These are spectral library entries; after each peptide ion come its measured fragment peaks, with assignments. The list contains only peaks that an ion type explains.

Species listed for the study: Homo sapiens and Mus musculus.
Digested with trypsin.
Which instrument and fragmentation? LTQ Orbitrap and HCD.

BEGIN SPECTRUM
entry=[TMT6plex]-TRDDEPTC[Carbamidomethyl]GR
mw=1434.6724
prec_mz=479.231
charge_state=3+
ProductMz I annotation
112.0868 8 imm R-NH3
133.0428 11 imm C(cam)
158.0921 18 y1-NH3
171.1124 5 PT-CO internal
175.1186 26 y1
199.1072 4 PT internal
215.1134 6 y2-NH3
218.0588 4 C[Carbamidomethyl]G internal
230.1698 15 whole tag
232.1400 8 y2
244.1632 4 b2++
262.0850 4 TC[Carbamidomethyl] internal
295.6386 7 y5++
301.6765 24 b3++
331.2181 4 b1
359.1900 100 b4++
375.1439 10 y3-NH3
392.1704 14 y3
423.7110 26 b5++
470.2918 5 b2-NH3
472.2376 6 b6++
493.2177 25 y4
513.7557 6 b7-H2O++
522.7617 5 b7++
572.2596 6 y5-H2O
573.2433 7 y5-NH3
585.3189 13 b3-NH3
590.2697 68 y5
700.3453 27 b4-NH3
701.3008 11 y6-H2O
717.3714 4 b4
719.3117 23 y6
829.3873 10 b5-NH3
834.3384 5 y7
949.3655 5 y8
END SPECTRUM
ID confidence: 99%

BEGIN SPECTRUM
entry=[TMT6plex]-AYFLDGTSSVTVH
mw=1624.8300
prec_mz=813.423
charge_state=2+
ProductMz I annotation
110.0710 41 imm H
120.0805 9 imm F
136.0754 10 imm Y
156.0764 100 y1
173.1279 4 VT-CO internal
201.1225 4 VT internal
229.1179 5 LD internal
230.1696 81 whole tag
237.1339 4 y2-H2O
255.1446 11 y2
273.2118 9 a1
301.2068 18 b1
436.2759 8 a2
464.2704 28 b2
583.3428 12 a3
611.3383 47 b3
696.4262 4 a4
724.4213 28 b4
839.4476 58 b5
896.4689 25 b6
969.5223 7 a7
979.5029 7 b7-H2O
997.5150 17 b7
1066.5372 9 b8-H2O
1084.5476 8 b8
1143.5846 7 a9
1153.5671 16 b9-H2O
1171.5776 9 b9
1353.6838 5 b11-H2O
END SPECTRUM
ID confidence: 99%

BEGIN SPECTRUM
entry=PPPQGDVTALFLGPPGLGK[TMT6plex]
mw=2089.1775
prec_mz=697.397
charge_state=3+
ProductMz I annotation
120.0807 75 imm F
155.0813 30 GP internal
195.1125 9 b2
230.1698 71 whole tag
252.1338 11 GPP internal
350.7309 36 y5++
376.2755 50 y1
398.1668 9 PQGD internal
399.2572 58 y6++
420.2237 12 b4
433.2967 75 y2
495.2191 14 PPQGD internal
546.3806 24 y3
574.2612 8 b6-H2O
592.2714 23 b6
603.4020 51 y4
691.3391 9 b7
700.4543 100 y5
774.3760 15 b8-H2O
792.3862 7 b8
797.5062 40 y6
835.4331 49 a9
845.4139 9 b9-H2O
854.5278 30 y7
863.4233 38 b9
948.5114 15 a10
976.5074 31 b10
1123.5751 11 b11
END SPECTRUM
ID confidence: 99%

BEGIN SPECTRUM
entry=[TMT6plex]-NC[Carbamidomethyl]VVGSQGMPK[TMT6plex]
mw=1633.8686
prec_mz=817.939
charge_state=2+
ProductMz I annotation
230.1696 100 whole tag
232.1109 4 C[Carbamidomethyl]V-CO internal
260.1055 3 C[Carbamidomethyl]V internal
316.2177 8 a1
330.1402 3 GSQG internal
344.2128 25 b1
376.2752 17 y1
473.3280 80 y2
476.2482 38 a2
504.2433 60 b2
575.3165 30 a3
603.3113 39 b3
604.3690 4 y3
661.3895 9 y4
674.3836 6 a4
702.3790 22 b4
759.4008 14 b5
772.4217 3 y5-NH3
828.4227 4 b6-H2O
846.4322 10 b6
876.4792 3 y6
933.5002 11 y7
946.4951 4 a7
956.4808 4 b7-H2O
974.4908 10 b7
1031.5118 20 b8
1032.5699 5 y8
1134.5571 6 a9
1162.5524 6 b9
END SPECTRUM
ID confidence: 99%